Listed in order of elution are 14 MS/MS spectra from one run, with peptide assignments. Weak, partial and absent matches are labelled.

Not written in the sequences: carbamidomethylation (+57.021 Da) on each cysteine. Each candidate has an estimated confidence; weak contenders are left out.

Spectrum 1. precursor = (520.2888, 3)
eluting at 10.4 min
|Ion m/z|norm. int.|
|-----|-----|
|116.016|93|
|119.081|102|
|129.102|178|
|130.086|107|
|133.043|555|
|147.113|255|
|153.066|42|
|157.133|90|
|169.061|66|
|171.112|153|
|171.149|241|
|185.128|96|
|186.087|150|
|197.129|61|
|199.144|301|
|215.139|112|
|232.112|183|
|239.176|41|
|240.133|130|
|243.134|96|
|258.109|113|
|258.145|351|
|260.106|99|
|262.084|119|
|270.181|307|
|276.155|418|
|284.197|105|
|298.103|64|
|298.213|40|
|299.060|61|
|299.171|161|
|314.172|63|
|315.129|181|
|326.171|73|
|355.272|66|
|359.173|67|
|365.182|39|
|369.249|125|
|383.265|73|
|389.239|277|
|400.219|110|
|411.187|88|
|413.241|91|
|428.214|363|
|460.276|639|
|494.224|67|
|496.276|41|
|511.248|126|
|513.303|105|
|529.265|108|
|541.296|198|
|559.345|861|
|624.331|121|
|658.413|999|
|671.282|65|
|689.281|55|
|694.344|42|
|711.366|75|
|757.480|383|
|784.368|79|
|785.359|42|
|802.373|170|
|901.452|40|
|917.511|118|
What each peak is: {"147.113": "y1 +K", "276.155": "y2 +E", "389.239": "y3 +I", "460.276": "y4 +A", "559.345": "y5 +V", "658.413": "y6 +V", "757.480": "y7 +V", "917.511": "y8 +C", "171.112": "b2 +IG", "299.171": "b3 +Q", "428.214": "b4 +E", "541.296": "b5 +I", "802.373": "b7 +TC", "901.452": "b8 +V", "129.102": "y1-H2O", "130.086": "y1-NH3", "258.145": "y2-H2O", "411.187": "b4-NH3", "624.331": "b6-H2O", "784.368": "b7-H2O", "400.219": "a4", "513.303": "a5", "157.133": "internal-AI-CO", "171.149": "internal-VV-CO", "185.128": "internal-AI", "186.087": "internal-GQ", "197.129": "internal-IT-H2O", "199.144": "internal-VV", "215.139": "internal-IT", "232.112": "internal-CV-CO", "243.134": "internal-EI", "258.109": "internal-QE", "260.106": "internal-CV", "262.084": "internal-TC", "270.181": "internal-VVA", "284.197": "internal-VAI", "298.213": "internal-VVV", "314.172": "internal-AIE", "315.129": "internal-GQE", "359.173": "internal-CVV", "369.249": "internal-VVVA", "383.265": "internal-VVAI", "413.241": "internal-VAIE", "133.043": "imm. C(cam)", "785.359": "b7-H2O M+1"}
Hits:
1) IGQEITCVVVAIEK | 0.99
Precursor error: +0.6 ppm
Bonds covered: 12 of 13
Protein match: Small ribosomal subunit protein bS1 (rpsA, P56008)
Measured neutral mass: 1557.845 Da
Order taken from the database: I1-G2

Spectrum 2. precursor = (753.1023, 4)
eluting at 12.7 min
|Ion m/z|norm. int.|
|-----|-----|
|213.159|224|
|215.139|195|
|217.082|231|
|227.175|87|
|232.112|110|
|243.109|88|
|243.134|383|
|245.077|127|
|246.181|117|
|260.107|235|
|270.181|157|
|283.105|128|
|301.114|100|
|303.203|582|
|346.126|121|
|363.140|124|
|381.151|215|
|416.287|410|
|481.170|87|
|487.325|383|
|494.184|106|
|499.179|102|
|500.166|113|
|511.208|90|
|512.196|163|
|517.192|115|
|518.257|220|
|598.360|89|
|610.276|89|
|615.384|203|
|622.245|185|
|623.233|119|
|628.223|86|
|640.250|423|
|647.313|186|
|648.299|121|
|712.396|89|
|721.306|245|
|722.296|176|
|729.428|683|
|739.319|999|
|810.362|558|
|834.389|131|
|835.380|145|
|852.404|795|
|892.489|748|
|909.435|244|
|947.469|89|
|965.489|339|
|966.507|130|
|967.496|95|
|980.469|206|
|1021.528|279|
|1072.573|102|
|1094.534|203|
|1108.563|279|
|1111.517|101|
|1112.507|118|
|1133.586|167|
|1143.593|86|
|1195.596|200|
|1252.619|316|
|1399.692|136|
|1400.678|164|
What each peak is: {"246.181": "y2 +VK", "303.203": "y3 +G", "416.287": "y4 +L", "487.325": "y5 +A", "615.384": "y6 +Q", "729.428": "y7 +N", "892.489": "y8 +Y", "1021.528": "y9 +E", "1108.563": "y10 +S", "1195.596": "y11 +S", "1252.619": "y12 +G", "1399.692": "y13 +F", "381.151": "b3 +ENH", "512.196": "b4 +M", "640.250": "b5 +Q", "739.319": "b6 +V", "852.404": "b7 +L", "965.489": "b8 +L", "1094.534": "b9 +E", "598.360": "y6-NH3", "712.396": "y7-NH3", "363.140": "b3-H2O", "494.184": "b4-H2O", "622.245": "b5-H2O", "721.306": "b6-H2O", "722.296": "b6-NH3", "834.389": "b7-H2O", "835.380": "b7-NH3", "947.469": "b8-H2O", "215.139": "internal-LE-CO", "217.082": "internal-TD", "227.175": "internal-LL", "232.112": "internal-MQ-CO", "243.109": "internal-NQ", "243.134": "internal-LE", "245.077": "internal-DE", "260.107": "internal-MQ", "283.105": "internal-EGN-H2O", "301.114": "internal-EGN", "346.126": "internal-TDE", "511.208": "internal-NHMQ", "966.507": "b8 M+1", "967.496": "b8 M+2", "1400.678": "y13 M+1"}
Hits:
1) ENHMQVLLEGNTDEFGSSEYNQALGVK | 0.99
Precursor error: -0.7 ppm
Bonds covered: 19 of 26
Measured neutral mass: 3008.380 Da
Order taken from the database: E1-H3, G10-E14, V26-K27
Another precursor seems to contribute: VIGIDLGTTNSAMAVYEGNEAK, charge 3, m/z 751.71; its peaks: b2 213.159, b3 270.181, y5 518.257, y7 810.362, y8 909.435, y9 980.469, y10 1111.517

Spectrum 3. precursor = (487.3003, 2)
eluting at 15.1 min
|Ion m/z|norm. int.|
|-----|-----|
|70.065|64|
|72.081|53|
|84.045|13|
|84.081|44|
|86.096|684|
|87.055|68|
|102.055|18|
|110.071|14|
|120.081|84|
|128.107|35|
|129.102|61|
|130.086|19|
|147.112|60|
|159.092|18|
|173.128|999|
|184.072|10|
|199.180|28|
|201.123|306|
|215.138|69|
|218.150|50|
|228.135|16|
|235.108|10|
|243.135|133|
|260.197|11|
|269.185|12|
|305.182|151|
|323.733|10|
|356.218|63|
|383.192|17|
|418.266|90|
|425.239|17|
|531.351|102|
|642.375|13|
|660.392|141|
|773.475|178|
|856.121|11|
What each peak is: {"147.112": "y1 +K", "218.150": "y2 +A", "305.182": "y3 +S", "418.266": "y4 +L", "531.351": "y5 +I", "660.392": "y6 +E", "773.475": "y7 +L", "201.123": "b2 +SL", "129.102": "y1-H2O", "130.086": "y1-NH3", "425.239": "b4-H2O", "173.128": "a2", "215.138": "internal-LE-CO", "243.135": "internal-LE", "356.218": "internal-LLE", "84.045": "imm. E-H2O", "84.081": "imm. K-NH3", "86.096": "imm. L/I", "102.055": "imm. E"}
Hits:
1) SLLEILSAK | 0.99
Precursor error: +0.5 ppm
Bonds covered: 7 of 8
Protein match: Signal recognition particle protein (ffh, P56005)
Measured neutral mass: 972.586 Da
Order taken from the database: S1-L2

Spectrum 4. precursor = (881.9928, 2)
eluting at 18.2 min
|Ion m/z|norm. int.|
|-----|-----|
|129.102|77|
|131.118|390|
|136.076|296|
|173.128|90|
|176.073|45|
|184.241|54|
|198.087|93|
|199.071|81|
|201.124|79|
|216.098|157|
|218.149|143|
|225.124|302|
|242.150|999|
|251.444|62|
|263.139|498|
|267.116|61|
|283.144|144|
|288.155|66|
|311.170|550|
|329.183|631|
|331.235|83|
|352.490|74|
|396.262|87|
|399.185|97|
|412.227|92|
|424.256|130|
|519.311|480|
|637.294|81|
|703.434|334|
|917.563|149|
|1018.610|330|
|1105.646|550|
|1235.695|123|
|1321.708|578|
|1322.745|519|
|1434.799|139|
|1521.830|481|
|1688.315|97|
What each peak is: {"218.149": "y2 +AK", "331.235": "y3 +L", "519.311": "y5 +ST", "703.434": "y7 +AI", "917.563": "y9 +TI", "1018.610": "y10 +T", "1105.646": "y11 +S", "1321.708": "y13 +SE", "1434.799": "y14 +L", "1521.830": "y15 +S", "242.150": "b2 +IQ", "329.183": "b3 +S", "129.102": "y1-H2O", "201.124": "y2-NH3", "225.124": "b2-NH3", "311.170": "b3-H2O", "424.256": "b4-H2O", "198.087": "internal-QS-H2O", "216.098": "internal-QS", "288.155": "internal-SLS"}
Hits:
1) IQSLSESTTIAISTLAK | 0.99
Precursor error: -0.8 ppm
Bonds covered: 10 of 16
Measured neutral mass: 1761.971 Da
Order taken from the database: I1-Q2, S5-E6, T9-I10, A11-I12, S13-T14, A16-K17

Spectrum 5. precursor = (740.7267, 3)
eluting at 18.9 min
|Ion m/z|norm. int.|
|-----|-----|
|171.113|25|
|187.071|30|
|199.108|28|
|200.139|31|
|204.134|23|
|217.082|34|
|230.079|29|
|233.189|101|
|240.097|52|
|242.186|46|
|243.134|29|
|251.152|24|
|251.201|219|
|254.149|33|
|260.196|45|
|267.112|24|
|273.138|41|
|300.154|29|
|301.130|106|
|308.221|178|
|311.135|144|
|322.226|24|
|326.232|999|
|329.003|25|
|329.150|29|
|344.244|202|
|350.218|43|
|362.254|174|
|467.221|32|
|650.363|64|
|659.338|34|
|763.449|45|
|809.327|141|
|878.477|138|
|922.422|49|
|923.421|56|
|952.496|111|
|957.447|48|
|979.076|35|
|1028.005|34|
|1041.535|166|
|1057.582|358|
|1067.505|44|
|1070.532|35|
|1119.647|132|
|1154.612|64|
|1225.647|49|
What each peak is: {"260.196": "y2 +IK", "1057.582": "y9", "301.130": "b2 +HY", "809.327": "b6", "922.422": "b7 +I", "242.186": "y2-H2O", "273.138": "a2", "923.421": "b7 M+1"}
Hits:
1) HYETMFILKPTLVEEEIK | 0.90
Precursor error: +1.6 ppm
Bonds covered: 5 of 17
Protein match: Small ribosomal subunit protein bS6 (rpsF, P56013)
Measured neutral mass: 2219.158 Da
Order taken from the database: H1-Y2, E3-F6, L8-K9, P10-E16, I17-K18

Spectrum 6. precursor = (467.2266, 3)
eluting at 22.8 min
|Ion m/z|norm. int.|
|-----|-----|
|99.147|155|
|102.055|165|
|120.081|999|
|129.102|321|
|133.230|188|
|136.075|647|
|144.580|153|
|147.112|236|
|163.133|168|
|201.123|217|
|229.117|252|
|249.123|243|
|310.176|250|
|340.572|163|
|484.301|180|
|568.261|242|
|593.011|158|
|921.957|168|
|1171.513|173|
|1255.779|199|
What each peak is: {"147.112": "y1 +K", "310.176": "y2 +Y", "568.261": "y4 +EE", "229.117": "b2 +VE", "129.102": "y1-H2O", "201.123": "a2", "102.055": "imm. E", "120.081": "imm. F", "136.075": "imm. Y"}
Hits:
1) VEFEDLVEEYK | 0.90
Precursor error: +1.8 ppm
Bonds covered: 4 of 10
Measured neutral mass: 1398.658 Da
Order taken from the database: V1-E2, F3-V7

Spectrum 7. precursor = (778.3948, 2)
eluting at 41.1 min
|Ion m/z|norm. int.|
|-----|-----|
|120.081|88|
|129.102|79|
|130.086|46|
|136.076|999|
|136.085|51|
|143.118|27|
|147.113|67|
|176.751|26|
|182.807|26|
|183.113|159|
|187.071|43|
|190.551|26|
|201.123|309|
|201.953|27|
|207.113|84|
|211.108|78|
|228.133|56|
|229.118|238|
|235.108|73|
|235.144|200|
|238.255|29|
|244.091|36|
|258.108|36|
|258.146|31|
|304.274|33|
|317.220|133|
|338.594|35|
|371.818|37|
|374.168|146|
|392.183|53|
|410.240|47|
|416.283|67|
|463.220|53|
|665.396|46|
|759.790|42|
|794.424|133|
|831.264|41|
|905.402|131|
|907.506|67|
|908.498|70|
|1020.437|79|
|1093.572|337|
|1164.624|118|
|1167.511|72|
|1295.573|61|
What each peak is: {"147.113": "y1 +K", "317.220": "y3 +GL", "416.283": "y4 +V", "794.424": "y7 +CAF", "907.506": "y8 +I", "1093.572": "y10 +GE", "229.118": "b2 +EV", "392.183": "b3 +Y", "463.220": "b4 +A", "129.102": "y1-H2O", "130.086": "y1-NH3", "211.108": "b2-H2O", "374.168": "b3-H2O", "201.123": "a2", "187.071": "internal-GE", "207.113": "internal-YA-CO", "235.108": "internal-YA", "258.108": "internal-AGE", "120.081": "imm. F", "136.076": "imm. Y", "908.498": "y8 M+1"}
Hits:
1) EVYAGEICAFVGLK | 0.99
Precursor error: -0.1 ppm
Bonds covered: 8 of 13
Protein match: Elongation factor G (fusA, P56002)
Measured neutral mass: 1554.775 Da
Order taken from the database: E1-V2, G5-E6, C8-F10, G12-L13

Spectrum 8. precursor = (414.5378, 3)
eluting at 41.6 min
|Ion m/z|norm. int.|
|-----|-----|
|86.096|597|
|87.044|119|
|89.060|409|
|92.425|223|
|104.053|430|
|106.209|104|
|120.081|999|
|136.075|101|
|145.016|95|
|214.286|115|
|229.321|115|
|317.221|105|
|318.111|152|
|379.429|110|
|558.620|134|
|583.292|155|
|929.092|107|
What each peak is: {"583.292": "y4", "318.111": "b3 +ADM", "86.096": "imm. L/I", "104.053": "imm. M", "120.081": "imm. F"}
Hits:
1) ADMIEVFNFR | 0.60
Measured neutral mass: 1240.592 Da

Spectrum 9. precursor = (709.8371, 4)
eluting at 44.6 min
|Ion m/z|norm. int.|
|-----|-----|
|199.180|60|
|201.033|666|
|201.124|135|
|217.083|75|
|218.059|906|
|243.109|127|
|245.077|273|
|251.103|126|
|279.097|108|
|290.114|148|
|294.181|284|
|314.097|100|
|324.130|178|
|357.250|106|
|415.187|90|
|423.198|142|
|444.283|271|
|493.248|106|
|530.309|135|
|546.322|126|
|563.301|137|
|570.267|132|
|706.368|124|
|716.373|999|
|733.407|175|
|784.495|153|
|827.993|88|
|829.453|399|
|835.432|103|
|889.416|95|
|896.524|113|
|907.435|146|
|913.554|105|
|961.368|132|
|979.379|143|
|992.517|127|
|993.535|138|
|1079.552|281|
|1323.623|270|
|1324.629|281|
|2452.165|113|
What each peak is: {"294.181": "y2 +FK", "530.309": "y4 +HV", "716.373": "y6 +GE", "829.453": "y7 +L", "992.517": "y8 +Y", "1079.552": "y9 +S", "1323.623": "y11 +DE", "218.059": "b2 +GC", "217.083": "internal-ES", "243.109": "internal-NQ", "245.077": "internal-DE", "251.103": "internal-SY", "279.097": "internal-YD", "324.130": "internal-GEH", "415.187": "internal-DEGI", "423.198": "internal-GEHV", "493.248": "internal-IHNQ", "993.535": "y8 M+1", "1324.629": "y11 M+1"}
Hits:
1) GCYDEGIIHNQLLDESYLGEHVFK | 0.90
Precursor error: +0.7 ppm
Bonds covered: 8 of 23
Protein match: Isoleucine--tRNA ligase (ileS, P56456)
Measured neutral mass: 2835.319 Da
Order taken from the database: G1-C2, Y3-L13, D14-E15, G19-E20, H21-V22, F23-K24

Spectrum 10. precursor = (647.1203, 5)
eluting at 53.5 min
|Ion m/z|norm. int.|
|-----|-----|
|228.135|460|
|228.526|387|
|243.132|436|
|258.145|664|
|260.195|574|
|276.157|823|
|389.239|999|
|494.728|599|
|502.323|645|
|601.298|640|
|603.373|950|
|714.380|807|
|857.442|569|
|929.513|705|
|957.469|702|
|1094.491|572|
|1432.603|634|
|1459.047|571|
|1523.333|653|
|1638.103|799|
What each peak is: {"276.157": "y2 +EK", "389.239": "y3 +L", "502.323": "y4 +L", "603.373": "y5 +T", "1094.491": "b9", "258.145": "y2-H2O", "243.132": "internal-LE"}
Hits:
1) DGTCIRDYIHVDDLANAHLASYQTLLEK | 0.60
Measured neutral mass: 3230.565 Da

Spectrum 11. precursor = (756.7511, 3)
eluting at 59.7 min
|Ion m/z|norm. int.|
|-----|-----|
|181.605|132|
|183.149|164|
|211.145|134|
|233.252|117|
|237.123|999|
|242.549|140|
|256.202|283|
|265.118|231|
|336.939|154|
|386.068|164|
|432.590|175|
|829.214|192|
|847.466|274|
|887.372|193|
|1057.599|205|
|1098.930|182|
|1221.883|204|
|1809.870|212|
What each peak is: {"847.466": "y7", "1057.599": "y9 +PI", "265.118": "b2 +TY", "237.123": "a2", "183.149": "internal-IP-CO", "211.145": "internal-IP"}
Hits:
1) TYILENHLNIPIFQPQSLK | 0.60
Measured neutral mass: 2267.231 Da

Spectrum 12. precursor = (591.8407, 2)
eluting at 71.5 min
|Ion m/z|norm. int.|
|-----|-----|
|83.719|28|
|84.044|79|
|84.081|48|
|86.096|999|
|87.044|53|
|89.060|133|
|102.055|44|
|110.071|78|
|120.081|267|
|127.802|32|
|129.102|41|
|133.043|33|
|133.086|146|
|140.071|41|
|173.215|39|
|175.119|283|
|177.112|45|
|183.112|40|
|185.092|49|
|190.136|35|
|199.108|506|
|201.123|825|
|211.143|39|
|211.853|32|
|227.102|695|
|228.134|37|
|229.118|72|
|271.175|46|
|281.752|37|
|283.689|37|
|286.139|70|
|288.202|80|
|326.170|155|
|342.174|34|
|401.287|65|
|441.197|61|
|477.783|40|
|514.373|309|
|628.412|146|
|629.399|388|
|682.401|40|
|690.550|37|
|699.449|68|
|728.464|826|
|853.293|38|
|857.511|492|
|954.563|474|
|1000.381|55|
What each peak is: {"175.119": "y1 +R", "288.202": "y2 +L", "401.287": "y3 +L", "514.373": "y4 +L", "629.399": "y5 +D", "728.464": "y6 +V", "857.511": "y7 +E", "954.563": "y8 +P", "477.783": "y8²⁺", "229.118": "b2 +DL", "326.170": "b3 +P", "271.175": "y2-NH3", "201.123": "a2", "199.108": "internal-PE-CO", "211.143": "internal-LP", "227.102": "internal-PE", "441.197": "internal-PEVD", "84.044": "imm. E-H2O", "86.096": "imm. L/I", "102.055": "imm. E"}
Hits:
1) DLPEVDLLLR | 0.99
Precursor error: +1.1 ppm
Bonds covered: 8 of 9
Protein match: Isoprenyl transferase (uppS, P55984)
Measured neutral mass: 1181.667 Da
Order taken from the database: D1-L2

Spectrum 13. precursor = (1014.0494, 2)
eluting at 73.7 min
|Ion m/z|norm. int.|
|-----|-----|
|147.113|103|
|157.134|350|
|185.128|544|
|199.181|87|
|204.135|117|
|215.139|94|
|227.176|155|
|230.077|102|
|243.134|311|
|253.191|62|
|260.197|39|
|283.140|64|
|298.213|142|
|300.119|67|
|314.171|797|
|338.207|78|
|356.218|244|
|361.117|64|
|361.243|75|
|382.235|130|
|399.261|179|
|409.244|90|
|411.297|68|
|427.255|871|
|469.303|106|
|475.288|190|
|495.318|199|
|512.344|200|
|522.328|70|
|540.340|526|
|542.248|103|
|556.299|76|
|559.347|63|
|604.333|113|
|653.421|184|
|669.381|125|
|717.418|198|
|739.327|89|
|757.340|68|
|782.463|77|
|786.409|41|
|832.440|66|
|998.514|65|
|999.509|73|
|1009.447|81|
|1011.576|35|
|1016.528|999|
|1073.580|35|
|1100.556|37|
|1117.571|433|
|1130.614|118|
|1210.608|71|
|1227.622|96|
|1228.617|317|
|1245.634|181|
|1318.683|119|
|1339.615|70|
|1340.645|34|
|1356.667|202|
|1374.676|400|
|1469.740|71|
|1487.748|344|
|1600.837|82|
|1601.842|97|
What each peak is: {"147.113": "y1 +K", "260.197": "y2 +I", "361.243": "y3 +T", "475.288": "y4 +N", "604.333": "y5 +E", "717.418": "y6 +L", "832.440": "y7 +D", "1016.528": "y9 +PS", "1117.571": "y10 +T", "1245.634": "y11 +Q", "1374.676": "y12 +E", "1487.748": "y13 +L", "1600.837": "y14 +L", "185.128": "b2 +AL", "314.171": "b3 +E", "427.255": "b4 +L", "540.340": "b5 +L", "653.421": "b6 +L", "782.463": "b7 +E", "1011.576": "b9 +QT", "998.514": "y9-H2O", "999.509": "y9-NH3", "1100.556": "y10-NH3", "1227.622": "y11-H2O", "1228.617": "y11-NH3", "1356.667": "y12-H2O", "1469.740": "y13-H2O", "409.244": "b4-H2O", "522.328": "b5-H2O", "157.134": "a2", "399.261": "a4", "512.344": "a5", "199.181": "internal-LL-CO", "215.139": "internal-TI", "227.176": "internal-LL", "243.134": "internal-LE", "300.119": "internal-PSD", "338.207": "internal-LEL-H2O", "356.218": "internal-LEL", "469.303": "internal-LELL", "542.248": "internal-PSDLE", "1601.842": "y14 M+1"}
Hits:
1) ALELLLEQTPSDLENTIK | 0.99
Precursor error: +0.4 ppm
Bonds covered: 15 of 17
Measured neutral mass: 2026.084 Da
Order taken from the database: A1-L2, P10-S11

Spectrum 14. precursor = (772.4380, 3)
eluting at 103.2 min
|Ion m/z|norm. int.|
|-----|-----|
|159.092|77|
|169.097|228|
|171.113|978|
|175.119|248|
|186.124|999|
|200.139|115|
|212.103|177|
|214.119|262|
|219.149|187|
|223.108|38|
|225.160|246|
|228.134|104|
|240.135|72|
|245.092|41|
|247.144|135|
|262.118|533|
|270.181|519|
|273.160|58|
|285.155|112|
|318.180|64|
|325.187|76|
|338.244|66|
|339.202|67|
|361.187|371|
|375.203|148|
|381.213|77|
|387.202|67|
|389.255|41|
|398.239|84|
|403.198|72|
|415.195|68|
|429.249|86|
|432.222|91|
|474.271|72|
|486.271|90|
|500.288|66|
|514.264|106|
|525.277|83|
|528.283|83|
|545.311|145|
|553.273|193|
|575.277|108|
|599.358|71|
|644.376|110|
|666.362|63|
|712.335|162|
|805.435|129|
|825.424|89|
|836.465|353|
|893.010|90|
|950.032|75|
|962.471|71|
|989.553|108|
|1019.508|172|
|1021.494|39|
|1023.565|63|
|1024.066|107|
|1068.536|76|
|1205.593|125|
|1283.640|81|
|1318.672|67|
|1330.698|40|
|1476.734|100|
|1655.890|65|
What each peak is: {"175.119": "y1 +R", "836.465": "y14²⁺", "893.010": "y15²⁺ +L", "950.032": "y16²⁺ +N", "1023.565": "y17²⁺ +F", "171.113": "b2 +VA", "270.181": "b3 +V", "644.376": "b6 +FNL", "805.435": "y6-NH3", "989.553": "y8-NH3", "514.264": "b5-NH3", "318.180": "internal-AVF", "325.187": "internal-NLP", "361.187": "internal-VFN", "375.203": "internal-FNL", "432.222": "internal-AVFN", "474.271": "internal-VFNL", "553.273": "internal-PNLNN", "666.362": "internal-PNLNNL", "1024.066": "y17²⁺ M+1"}
Hits:
1) VAVFNLPNLNNLAITNYIRR | 0.45
2) VAVFNLPNLNNLAITNYLRR | 0.45
Measured neutral mass: 2314.292 Da

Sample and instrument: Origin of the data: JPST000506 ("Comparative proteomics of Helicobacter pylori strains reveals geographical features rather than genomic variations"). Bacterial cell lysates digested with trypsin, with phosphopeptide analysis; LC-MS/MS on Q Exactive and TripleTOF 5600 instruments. The sample: organism: Helicobacter pylori. Enzyme used for proteolysis: trypsin.